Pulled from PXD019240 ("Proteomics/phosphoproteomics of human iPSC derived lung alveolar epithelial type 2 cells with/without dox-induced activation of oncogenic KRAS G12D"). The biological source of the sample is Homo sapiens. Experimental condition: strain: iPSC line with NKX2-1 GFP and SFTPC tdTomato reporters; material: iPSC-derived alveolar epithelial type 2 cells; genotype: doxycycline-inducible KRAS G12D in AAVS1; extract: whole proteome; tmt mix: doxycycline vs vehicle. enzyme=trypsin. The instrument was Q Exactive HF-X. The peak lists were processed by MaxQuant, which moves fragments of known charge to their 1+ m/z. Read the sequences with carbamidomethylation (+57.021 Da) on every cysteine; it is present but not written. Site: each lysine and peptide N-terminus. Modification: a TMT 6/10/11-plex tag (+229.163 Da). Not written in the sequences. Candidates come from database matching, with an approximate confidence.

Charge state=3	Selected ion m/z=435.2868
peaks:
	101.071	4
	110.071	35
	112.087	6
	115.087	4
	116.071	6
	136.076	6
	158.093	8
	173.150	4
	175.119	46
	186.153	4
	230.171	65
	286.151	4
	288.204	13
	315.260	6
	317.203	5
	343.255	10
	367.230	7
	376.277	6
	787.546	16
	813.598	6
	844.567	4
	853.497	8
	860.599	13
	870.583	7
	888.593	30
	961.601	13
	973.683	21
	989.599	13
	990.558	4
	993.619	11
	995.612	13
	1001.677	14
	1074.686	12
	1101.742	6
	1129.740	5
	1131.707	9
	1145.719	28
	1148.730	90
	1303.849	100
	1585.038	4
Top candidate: ISKTLQR 90%; alternatively LKSTIQR 5%
PTMs: only the fixed ones
Precursor error: -0.3 ppm
Explained intensity: 56%
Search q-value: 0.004
Protein match: U4/U6 small nuclear ribonucleoprotein Prp31 (PRPF31, Q8WWY3)
Protein positions: 420-426
Protein's organism: Homo sapiens
Neutral mass: 1302.839 Da
Order not fixed by the main ion series: S2-K3
Fragment ions, taking the likeliest candidate: y1 (175.119), y6 (961.601), b1 (343.255), b3 (787.546), b4 (888.593), b5 (1001.677), b6 (1129.740), y1-NH3 (158.093), y2-NH3 (286.151), b4-H2O (870.583), a1 (315.260), a4 (860.599), a5 (973.683), a6 (1101.742), parent (1303.849), immonium Q (101.071), immonium R-NH3 (112.087), tag ion (230.171)